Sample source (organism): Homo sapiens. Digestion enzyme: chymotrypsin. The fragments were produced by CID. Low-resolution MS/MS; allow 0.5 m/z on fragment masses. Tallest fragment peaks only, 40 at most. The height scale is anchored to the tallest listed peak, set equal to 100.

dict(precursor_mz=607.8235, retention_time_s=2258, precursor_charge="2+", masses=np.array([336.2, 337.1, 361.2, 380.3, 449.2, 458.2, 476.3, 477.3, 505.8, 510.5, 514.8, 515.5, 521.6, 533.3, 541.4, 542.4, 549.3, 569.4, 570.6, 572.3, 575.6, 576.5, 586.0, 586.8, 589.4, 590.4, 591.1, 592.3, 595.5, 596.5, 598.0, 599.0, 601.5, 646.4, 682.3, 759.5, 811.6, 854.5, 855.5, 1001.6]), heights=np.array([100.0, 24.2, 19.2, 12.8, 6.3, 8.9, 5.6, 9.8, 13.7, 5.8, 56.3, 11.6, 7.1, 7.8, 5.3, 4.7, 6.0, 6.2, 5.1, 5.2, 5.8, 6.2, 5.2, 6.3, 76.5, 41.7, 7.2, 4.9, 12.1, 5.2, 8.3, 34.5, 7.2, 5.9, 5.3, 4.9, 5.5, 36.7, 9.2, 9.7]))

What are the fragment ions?
361.2 → y2
476.3 → y3
533.3 → y4
646.4 → y5
759.5 → y6
380.3 → y6^2
1001.6 → y10
569.4 → b7
682.3 → b8
854.5 → b10
505.8 → b11^2
458.2 → y3-H2O
541.4 → a7
599.0 → parent-H2O^2
855.5 → b10 iso1

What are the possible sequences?
1. GRGGGALLGDRW 0.99

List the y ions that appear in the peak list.
y2, y3, y4, y5, y6 and y10.

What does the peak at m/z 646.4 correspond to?
m/z 646.4, ion y5, the last 5 residues (LGDRW), charge 1+.

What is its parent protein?
Complement C1r subcomponent-like protein (C1RL, Q9NZP8), residues 266 to 277 (other genes whose proteins hold it: 1).